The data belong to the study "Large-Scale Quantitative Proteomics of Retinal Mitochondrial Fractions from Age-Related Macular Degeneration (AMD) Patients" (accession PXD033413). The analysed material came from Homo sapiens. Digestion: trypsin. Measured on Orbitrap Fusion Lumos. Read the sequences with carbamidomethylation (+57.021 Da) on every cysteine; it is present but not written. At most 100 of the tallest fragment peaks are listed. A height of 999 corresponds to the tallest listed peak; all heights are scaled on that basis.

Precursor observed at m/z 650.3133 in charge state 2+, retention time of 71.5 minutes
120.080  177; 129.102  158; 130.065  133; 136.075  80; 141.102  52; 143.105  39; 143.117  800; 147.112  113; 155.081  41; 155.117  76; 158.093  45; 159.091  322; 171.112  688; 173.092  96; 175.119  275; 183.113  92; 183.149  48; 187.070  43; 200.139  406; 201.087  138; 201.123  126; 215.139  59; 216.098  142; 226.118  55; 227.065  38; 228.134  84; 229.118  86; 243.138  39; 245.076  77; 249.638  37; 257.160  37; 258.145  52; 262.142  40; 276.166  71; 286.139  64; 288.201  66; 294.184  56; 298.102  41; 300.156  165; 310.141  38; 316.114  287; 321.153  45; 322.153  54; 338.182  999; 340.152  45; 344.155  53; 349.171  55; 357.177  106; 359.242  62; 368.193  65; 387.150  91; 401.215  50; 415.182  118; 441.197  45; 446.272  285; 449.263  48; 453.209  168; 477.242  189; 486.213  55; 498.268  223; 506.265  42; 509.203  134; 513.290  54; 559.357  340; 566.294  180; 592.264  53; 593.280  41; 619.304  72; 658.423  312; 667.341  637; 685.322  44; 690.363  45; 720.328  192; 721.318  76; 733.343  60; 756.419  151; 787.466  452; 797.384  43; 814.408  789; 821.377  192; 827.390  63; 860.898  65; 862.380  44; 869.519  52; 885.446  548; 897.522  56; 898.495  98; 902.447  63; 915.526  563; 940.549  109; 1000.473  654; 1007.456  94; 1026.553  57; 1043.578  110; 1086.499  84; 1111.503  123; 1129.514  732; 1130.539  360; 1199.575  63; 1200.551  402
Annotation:
175.119,y1
338.182,y2
453.209,y3
566.294,y4
667.341,y5
814.408,y6
885.446,y7
1000.473,y8
1129.514,y9
1200.551,y10
171.112,b2
300.156,b3
415.182,b4
158.093,y1-NH3
321.153,y2-NH3
797.384,y6-NH3
1111.503,y9-H2O
592.264,y10-NH3^2
143.117,a2
173.092,int AE-CO
187.070,int DA
201.087,int AE
201.123,int LD-CO
215.139,int TL
227.065,int ED-H2O
229.118,int LD
245.076,int ED
298.102,int AED-H2O
316.114,int AED
387.150,int AEDA
120.080,F immonium
136.075,Y immonium
Top hit: VAEDAFTLDYR, probability 99%
PTMs: none
Formula: C58H86N14O20
Theoretical neutral mass: 1298.6143 Da
Explained intensity: 53%
Cleavages seen: 10 of 10
Organism: Homo sapiens